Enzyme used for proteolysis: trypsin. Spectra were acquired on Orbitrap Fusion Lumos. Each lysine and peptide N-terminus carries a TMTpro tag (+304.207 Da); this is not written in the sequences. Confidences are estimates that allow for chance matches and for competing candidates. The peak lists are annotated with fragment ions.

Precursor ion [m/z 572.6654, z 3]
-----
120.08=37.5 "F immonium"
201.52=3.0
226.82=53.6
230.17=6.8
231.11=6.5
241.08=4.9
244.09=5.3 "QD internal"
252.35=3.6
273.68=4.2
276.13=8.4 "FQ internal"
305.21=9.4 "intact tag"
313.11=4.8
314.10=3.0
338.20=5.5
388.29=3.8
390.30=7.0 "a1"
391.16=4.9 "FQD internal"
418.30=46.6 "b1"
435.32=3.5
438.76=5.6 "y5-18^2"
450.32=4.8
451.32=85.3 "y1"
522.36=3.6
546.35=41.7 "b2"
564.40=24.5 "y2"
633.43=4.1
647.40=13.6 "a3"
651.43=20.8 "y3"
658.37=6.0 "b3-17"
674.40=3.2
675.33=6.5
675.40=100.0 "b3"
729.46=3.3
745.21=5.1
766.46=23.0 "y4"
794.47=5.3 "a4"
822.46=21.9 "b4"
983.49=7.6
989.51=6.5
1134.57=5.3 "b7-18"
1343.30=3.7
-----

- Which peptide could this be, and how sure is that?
  LQEFQDSLK
ID confidence: 0.99